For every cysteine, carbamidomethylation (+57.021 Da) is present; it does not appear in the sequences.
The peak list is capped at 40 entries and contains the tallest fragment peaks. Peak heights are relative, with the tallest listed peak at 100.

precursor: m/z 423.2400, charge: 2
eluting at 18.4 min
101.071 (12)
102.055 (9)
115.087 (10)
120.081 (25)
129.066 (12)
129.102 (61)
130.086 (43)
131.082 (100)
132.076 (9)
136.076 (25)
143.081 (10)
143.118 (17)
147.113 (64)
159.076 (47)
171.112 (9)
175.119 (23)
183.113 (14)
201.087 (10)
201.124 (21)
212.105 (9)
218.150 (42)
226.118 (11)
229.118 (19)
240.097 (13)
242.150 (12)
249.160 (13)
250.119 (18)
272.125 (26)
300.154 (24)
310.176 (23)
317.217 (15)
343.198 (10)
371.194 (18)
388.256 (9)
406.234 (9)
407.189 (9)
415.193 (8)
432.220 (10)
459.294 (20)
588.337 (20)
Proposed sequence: SAVEAAVAK (0.99)
Monoisotopic mass: 844.4654 Da
Mass error: +0.0 ppm
Bond coverage: 7 of 8
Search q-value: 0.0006
Source protein: Hydroxysteroid dehydrogenase-like protein 2 (Hsdl2, Q9VB10)
Measured neutral mass: 844.465 Da
Order not fixed by the main ion series: S1-A2
Ion assignments: 147.113: y1; 218.150: y2; 317.217: y3; 388.256: y4; 459.294: y5; 588.337: y6; 159.076: b2; 129.102: y1-H2O; 130.086: y1-NH3; 201.124: y2-NH3; 131.082: a2; 115.087: internal AA-CO; 143.081: internal AA; 143.118: internal AV-CO; 171.112: internal AV; 201.087: internal EA; 229.118: internal VE; 242.150: internal AAV; 272.125: internal EAA; 300.154: internal AVE; 371.194: internal AVEA; 102.055: Imm-E

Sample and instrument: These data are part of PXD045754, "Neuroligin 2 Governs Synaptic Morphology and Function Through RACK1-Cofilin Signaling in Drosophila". Sample from Drosophila melanogaster. Conditions of this sample: extract: affinity pull-down. Digestion protease: trypsin. Fragmentation by HCD; spectra measured on Q Exactive.